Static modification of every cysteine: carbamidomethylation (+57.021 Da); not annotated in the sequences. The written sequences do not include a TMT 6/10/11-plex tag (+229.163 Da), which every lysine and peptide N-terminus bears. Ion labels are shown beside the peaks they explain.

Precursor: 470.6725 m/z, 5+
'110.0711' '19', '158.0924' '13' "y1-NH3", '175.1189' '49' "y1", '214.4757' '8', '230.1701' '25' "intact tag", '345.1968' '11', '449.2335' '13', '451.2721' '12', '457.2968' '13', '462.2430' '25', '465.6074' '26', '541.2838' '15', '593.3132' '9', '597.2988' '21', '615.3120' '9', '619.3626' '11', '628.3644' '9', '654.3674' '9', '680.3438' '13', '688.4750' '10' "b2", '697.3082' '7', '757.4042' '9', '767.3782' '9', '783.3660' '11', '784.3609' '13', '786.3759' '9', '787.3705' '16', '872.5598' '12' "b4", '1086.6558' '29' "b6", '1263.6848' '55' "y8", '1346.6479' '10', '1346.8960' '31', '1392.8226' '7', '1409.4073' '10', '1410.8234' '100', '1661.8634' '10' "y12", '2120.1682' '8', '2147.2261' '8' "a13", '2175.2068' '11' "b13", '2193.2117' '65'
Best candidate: TKPSVDSTREEKER, 90%
Bonds covered: 4 of 13
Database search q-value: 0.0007
Source protein: Arf-GAP with GTPase, ANK repeat and PH domain-containing protein 1 (AGAP1, Q9UPQ3)
Position in protein: 697-710
Species: Homo sapiens
Neutral mass: 2348.326 Da

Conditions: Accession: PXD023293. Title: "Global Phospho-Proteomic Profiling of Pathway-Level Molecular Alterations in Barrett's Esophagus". The analysed material came from Homo sapiens. Biopsies lysed in 8 M urea, homogenized, reduced/alkylated, trypsin digested, TMT-11plex labelled and pooled; offline reverse-phase fractionation (discovery cohort); TiO2 phosphopeptide enrichment; Easy nLC 1200 nanoflow LC on Q Exactive HF-X, HCD; MaxQuant search. Sample details: material: esophageal biopsy; multiplexed: Barrett's esophagus, paired adjacent normal and non-Barrett's control biopsies. Protein digestion was performed with trypsin. Instrument used: Q Exactive HF-X. The software merged each recognised isotope cluster into one peak at charge 1.